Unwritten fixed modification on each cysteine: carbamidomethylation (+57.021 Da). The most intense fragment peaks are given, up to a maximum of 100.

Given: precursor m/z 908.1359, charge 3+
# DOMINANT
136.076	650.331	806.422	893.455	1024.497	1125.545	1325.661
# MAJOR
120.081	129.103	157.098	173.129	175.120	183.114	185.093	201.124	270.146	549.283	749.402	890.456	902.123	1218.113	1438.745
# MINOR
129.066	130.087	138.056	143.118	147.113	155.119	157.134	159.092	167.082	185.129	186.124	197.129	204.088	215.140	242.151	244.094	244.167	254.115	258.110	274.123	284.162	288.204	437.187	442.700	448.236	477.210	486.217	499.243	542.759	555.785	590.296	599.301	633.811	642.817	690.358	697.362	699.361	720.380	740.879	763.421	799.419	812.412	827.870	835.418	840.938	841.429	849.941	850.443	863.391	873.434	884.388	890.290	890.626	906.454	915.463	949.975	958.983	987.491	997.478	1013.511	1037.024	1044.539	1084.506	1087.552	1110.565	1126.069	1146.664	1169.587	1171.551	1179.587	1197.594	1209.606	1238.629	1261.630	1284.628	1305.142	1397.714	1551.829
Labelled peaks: 129.103 int(GV-CO); 136.076 Y immonium; 157.098 int(GV); 167.082 int(SP-H2O); 173.129 a2+; 175.120 y1+; 183.114 b2-H2O+; 185.093 int(SP); 197.129 int(LT-H2O); 201.124 b2+; 215.140 int(LT); 270.146 b3-H2O+; 274.123 int(CL); 288.204 y2+; 448.236 y3+; 549.283 y4+; 633.811 b12-H2O++; 642.817 b12++; 650.331 y5+; 690.358 b13-H2O++; 699.361 b13++; 749.402 y6+; 799.419 b15++; 806.422 y7+; 812.412 y22+++; 840.938 b16-H2O++; 841.429 b16-NH3++; 849.941 b16++; 850.443 b16++ 13C; 893.455 y8+; 902.123 p-H2O+++; 906.454 b17-H2O++; 915.463 b17++; 949.975 b18-H2O++; 958.983 b18++; 987.491 b19++; 1024.497 y9+; 1037.024 b20++; 1044.539 y19++; 1087.552 b21++; 1125.545 y10+; 1126.069 y20++; 1169.587 y21++; 1171.551 b11+; 1209.606 y22-NH3++; 1218.113 y22++; 1238.629 y11+; 1261.630 y23++; 1284.628 b12+; 1305.142 y24++; 1325.661 y12+; 1397.714 b13+; 1438.745 y13+; 1551.829 y14+
Candidate: LSSPSYGDLNHLISLTMSGVTTCLR, 99%
Mass error: +14.4 ppm; Bonds covered: 20 of 24; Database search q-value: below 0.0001; From protein: Tubulin beta chain (A0A8R2C7A0); Residues the ladder does not order: G7-H11

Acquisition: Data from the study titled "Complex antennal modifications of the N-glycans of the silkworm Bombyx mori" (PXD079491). The sample material stems from Bombyx mori. Silkworm proteins, HILIC-enriched and trypsin-digested in solution (or gel bands in-gel digested), run on an Ultimate 3000 nano-HPLC with PepMap precolumn and a Q Exactive HF by LC-MS/MS. Conditions of this sample: extract: HILIC glycopeptide enrichment, trypsin in-solution digest. Cleaved with trypsin. Acquisition details: instrument Q Exactive HF, fragmentation HCD.